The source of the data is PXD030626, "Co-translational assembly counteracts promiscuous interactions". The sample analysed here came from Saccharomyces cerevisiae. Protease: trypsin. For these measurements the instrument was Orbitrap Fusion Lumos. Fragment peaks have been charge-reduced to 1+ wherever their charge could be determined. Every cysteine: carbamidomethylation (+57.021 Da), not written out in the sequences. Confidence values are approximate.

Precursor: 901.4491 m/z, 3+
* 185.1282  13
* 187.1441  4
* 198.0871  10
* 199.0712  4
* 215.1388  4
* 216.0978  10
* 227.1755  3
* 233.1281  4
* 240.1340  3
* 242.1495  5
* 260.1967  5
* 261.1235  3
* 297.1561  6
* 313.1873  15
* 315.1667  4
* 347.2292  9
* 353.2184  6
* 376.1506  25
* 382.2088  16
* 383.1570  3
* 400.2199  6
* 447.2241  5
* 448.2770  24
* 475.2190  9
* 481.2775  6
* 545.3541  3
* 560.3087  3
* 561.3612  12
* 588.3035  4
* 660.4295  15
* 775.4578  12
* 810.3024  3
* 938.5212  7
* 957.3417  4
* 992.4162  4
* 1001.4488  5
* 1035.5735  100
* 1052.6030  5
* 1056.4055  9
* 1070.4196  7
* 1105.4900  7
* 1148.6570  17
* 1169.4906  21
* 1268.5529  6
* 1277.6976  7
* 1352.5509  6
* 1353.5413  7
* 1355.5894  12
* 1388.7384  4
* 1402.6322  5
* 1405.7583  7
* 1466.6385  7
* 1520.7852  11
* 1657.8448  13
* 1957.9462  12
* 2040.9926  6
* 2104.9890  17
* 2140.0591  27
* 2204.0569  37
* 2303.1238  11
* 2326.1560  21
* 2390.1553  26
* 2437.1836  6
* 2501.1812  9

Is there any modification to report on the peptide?
Yes, it carries oxidation on M7.

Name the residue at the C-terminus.
Lysine, K.

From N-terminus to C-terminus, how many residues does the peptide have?
24 residues in total.

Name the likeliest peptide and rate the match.
AIQSVVM[Oxidation]ANDHDQELPYDVITSLK, 0.99

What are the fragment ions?
b2 185.1282 | internal-IT-CO 187.1441 | internal-QS-H2O 198.0871 | internal-IT 215.1388 | internal-QS 216.0978 | internal-PY-CO 233.1281 | internal-IQ 242.1495 | y2 260.1967 | internal-PY 261.1235 | internal-QSV-H2O 297.1561 | b3 313.1873 | internal-QSV 315.1667 | y3 347.2292 | internal-PYD 376.1506 | b4-H2O 382.2088 | b4 400.2199 | y4 448.2770 | internal-PYDV 475.2190 | b5-H2O 481.2775 | y5 561.3612 | internal-PYDVI 588.3035 | y6 660.4295 | y7 775.4578 | y8 938.5212 | y9 1035.5735 | y10 1148.6570 | y11 1277.6976 | y12-NH3 1388.7384 | y12 1405.7583 | y13 1520.7852 | y14 1657.8448 | y17 1957.9462 | y18-CH4SO 2040.9926 | y18 2104.9890 | y19-CH4SO 2140.0591 | y19 2204.0569 | y20 2303.1238 | y21-CH4SO 2326.1560 | y21 2390.1553 | y22-NH3 2501.1812

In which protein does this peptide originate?
Coatomer subunit delta (RET2, P43621), residues 516 to 539.

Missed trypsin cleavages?
There are none.

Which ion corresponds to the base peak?
The peak at m/z 1035.5735 is assigned to y9, which represents the last 9 residues (PYDVITSLK), charge 1+.

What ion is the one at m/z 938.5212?
The ion y8 gives the peak at m/z 938.5212; it corresponds to the last 8 residues (YDVITSLK), charge 1+.